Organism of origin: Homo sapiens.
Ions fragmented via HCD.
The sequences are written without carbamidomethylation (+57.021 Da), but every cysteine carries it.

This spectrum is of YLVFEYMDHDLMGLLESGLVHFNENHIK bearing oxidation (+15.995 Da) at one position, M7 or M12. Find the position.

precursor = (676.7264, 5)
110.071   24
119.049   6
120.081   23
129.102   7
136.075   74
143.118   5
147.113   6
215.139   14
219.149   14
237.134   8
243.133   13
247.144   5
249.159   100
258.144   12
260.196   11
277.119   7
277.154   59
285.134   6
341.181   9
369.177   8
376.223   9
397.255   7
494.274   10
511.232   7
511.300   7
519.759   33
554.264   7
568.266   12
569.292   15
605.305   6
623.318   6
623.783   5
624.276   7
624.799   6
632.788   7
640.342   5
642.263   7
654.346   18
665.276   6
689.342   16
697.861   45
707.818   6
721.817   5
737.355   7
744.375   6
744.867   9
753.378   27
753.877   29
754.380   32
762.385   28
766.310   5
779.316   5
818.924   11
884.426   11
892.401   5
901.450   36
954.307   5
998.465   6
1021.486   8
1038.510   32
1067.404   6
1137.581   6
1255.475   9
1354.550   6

Judged by b10 2+ at 665.276 and b11 2+ at 721.817, the fit is to M7 and not to M12. The modification is assigned to M7: YLVFEYM[+15.9949]DHDLMGLLESGLVHFNENHIK.

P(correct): 0.95
Fragment assignments: imm H at 110.071, imm F at 120.081, y1-H2O at 129.102, imm Y at 136.075, y1 at 147.113, int. LE-CO at 215.139, int. VF-CO at 219.149, int. VH at 237.134, int. LE at 243.133, int. VF at 247.144, a2 at 249.159, int. SGL at 258.144, y2 at 260.196, int. FE at 277.119, b2 at 277.154, int. HF at 285.134, b3 at 376.223, y3 at 397.255, y4-NH3 at 494.274, y4 at 511.300, y8 2+ at 519.759, y9 2+ at 569.292, y5-NH3 at 623.318, y5 at 640.342, y11 2+ at 654.346, b10 2+ at 665.276, y12-NH3 2+ at 689.342, y12 2+ at 697.861, b11 2+ at 721.817, y6-NH3 at 737.355, y13-H2O 2+ at 753.378, y13-H2O 2+ isotope at 753.877, y6 at 754.380, y13 2+ at 762.385, y14 2+ at 818.924, y7-NH3 at 884.426, y7 at 901.450, y8-NH3 at 1021.486, y8 at 1038.510, y9 at 1137.581